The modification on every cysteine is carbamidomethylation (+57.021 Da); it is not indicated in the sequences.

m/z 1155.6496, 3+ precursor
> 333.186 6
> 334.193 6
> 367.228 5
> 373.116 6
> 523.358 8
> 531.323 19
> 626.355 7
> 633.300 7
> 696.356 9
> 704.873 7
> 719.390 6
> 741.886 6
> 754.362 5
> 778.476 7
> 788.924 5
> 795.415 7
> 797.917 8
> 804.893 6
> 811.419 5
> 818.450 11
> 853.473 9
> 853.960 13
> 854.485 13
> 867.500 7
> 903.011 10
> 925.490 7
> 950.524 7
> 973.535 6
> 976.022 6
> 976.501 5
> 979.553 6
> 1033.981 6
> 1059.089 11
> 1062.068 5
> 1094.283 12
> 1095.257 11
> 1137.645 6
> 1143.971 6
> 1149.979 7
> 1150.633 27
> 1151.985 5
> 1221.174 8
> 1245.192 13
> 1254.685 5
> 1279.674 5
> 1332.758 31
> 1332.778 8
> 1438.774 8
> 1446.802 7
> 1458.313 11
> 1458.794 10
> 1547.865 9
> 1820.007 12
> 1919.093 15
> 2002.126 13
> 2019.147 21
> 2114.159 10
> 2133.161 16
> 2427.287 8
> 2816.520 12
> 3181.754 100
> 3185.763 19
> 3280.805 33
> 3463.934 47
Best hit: AIVPGIVQNSPDCKIIIVTNPVDILTYVVWK
Confidence: good
Close rivals: none close
Modified residues: only the fixed ones; Calculated monoisotopic mass: 3463.9153 Da; Precursor error: +3.4 ppm; Bond coverage: 11 of 30; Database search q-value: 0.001; Protein: L-lactate dehydrogenase C chain (Ldhc, P00342); Taxon: Mus musculus; Order not fixed by the main ion series: A1-I2, P4-Q8, N9-S10, P11-D12, C13-I16, I17-V18, P21-Y27, W30-K31
Fragment annotation: 333.186 = y2; 373.116 = PDC internal; 531.323 = y4; 778.476 = b8; 853.473 = b16++; 950.524 = b18-H2O++; 979.553 = b10; 1137.645 = y19++; 1149.979 = precursor-NH3+++; 1332.758 = y11; 1446.802 = y12; 1458.794 = b27-H2O++; 1547.865 = y13; 2002.126 = b19-NH3; 2019.147 = b19; 2133.161 = b20; 2427.287 = b23-NH3; 3181.754 = y28; 3280.805 = y29

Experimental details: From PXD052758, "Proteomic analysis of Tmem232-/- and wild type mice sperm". Species of origin: Mus musculus. Recorded for this sample: material: sperm from caudal epididymis; time: 8 weeks old; multiplexed genotypes: Tmem232 knockout and wild type. Proteins were digested with trypsin. The spectra were recorded on timsTOF Pro. Charge deconvolution was applied to those fragments whose charge was readable.